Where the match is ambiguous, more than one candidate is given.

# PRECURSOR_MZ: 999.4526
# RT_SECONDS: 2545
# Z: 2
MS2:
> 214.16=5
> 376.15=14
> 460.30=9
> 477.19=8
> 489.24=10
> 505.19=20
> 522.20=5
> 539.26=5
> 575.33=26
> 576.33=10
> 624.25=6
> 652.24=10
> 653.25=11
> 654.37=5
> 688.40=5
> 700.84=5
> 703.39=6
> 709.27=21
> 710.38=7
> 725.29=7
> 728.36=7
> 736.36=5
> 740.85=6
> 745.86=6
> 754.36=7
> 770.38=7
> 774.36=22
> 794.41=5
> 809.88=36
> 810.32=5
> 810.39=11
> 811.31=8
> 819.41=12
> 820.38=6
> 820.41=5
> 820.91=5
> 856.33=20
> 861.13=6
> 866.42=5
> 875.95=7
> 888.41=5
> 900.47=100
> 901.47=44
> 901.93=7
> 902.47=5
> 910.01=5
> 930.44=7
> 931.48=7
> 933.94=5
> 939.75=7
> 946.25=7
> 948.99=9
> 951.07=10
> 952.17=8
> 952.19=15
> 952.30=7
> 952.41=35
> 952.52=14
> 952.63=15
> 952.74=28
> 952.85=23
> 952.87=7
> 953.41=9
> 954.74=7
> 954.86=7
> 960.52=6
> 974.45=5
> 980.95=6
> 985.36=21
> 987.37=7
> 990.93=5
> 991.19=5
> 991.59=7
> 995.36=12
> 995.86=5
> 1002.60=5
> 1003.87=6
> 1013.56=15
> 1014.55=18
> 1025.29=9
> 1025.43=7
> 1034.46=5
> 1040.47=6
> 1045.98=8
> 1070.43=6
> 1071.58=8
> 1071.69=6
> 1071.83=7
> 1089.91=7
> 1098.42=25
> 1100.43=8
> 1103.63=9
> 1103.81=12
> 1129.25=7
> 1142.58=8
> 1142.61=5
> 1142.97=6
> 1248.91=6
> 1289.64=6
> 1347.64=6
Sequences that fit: {"MEDEFGFEIPDIDAEKL": 0.99}
Molecular formula: C89H132N18O32S
Precursor error: -3.5 ppm
Cleavages seen: 10 of 16
Taxon: Homo sapiens
Cleavage: one end was not made by the enzyme
Marked peaks: 900.47 [y8], 901.47 [y8 isotope], 575.33 [y5], 1098.42 [b9], 709.27 [b6], 985.36 [b8], 856.33 [b7], 505.19 [b4], 1013.56 [y9], 376.15 [b3], 576.33 [y5 isotope], 652.24 [b5], 460.30 [y4], 1142.58 [y10], 477.19 [a4], 710.38 [b6 isotope], 624.25 [a5], 1289.64 [y11], 1070.43 [a9], 688.40 [y6]

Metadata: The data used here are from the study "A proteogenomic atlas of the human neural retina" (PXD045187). The analysed material came from Homo sapiens. Retina homogenised, reduced/alkylated, in-solution digestion with trypsin, chymotrypsin or LysC+AspN; Evosep One C18 (30 samples/day), timsTOF Pro 2, positive mode dda-PASEF. Sample conditions: material: neural retina; clinical group: healthy (no visual impairment). Proteins were subjected to digestion with chymotrypsin. Measured on timsTOF Pro 2. Fragment masses are of low resolution, good to about 0.5 m/z.